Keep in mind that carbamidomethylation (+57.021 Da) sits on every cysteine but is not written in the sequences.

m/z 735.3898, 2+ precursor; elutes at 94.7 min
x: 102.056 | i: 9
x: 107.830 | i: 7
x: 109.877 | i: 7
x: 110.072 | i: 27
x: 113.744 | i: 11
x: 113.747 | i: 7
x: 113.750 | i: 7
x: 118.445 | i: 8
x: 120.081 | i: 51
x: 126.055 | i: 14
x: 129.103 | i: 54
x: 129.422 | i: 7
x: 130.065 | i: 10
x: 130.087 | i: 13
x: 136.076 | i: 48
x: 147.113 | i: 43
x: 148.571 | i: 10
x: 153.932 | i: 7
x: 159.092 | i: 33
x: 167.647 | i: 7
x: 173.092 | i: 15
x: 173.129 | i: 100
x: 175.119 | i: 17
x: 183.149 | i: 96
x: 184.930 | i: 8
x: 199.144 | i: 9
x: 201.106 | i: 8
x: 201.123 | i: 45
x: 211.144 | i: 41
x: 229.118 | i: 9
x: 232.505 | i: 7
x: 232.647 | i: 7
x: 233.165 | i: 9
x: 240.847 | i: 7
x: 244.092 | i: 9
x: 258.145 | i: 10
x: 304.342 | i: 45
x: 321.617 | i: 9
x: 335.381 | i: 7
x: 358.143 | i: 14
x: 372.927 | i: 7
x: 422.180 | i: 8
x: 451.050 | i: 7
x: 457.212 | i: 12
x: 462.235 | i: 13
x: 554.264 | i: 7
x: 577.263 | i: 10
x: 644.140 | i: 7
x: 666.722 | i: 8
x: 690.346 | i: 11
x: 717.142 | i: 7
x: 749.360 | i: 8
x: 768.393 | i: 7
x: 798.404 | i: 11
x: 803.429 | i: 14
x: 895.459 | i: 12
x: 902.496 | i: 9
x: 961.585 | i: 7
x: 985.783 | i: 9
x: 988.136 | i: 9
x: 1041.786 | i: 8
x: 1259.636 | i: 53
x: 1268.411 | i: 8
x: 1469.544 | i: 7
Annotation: 102.06 = E immonium, 129.10 = y1-H2O, 130.09 = y1-NH3, 147.11 = y1, 159.09 = W immonium, 183.15 = a2, 211.14 = b2, 258.15 = y2-H2O, 358.14 = int PME, 457.21 = int PMEV, 462.24 = y3, 554.26 = int PPMEV, 577.26 = y4, 690.35 = y5, 803.43 = y6, 902.50 = y7, 1259.64 = y10
Best hit: LPPMEVIIDWEK (99%)
Mods: none | Elemental formula: C69H108N14O19S | Calculated mass: 1468.7636 Da | Share of listed intensity explained: 40% | Bonds covered: 7 of 11 | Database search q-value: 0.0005 | Measured neutral mass: 1468.765 Da

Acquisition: Peptides were produced with trypsin as the protease. The instrument was Q Exactive.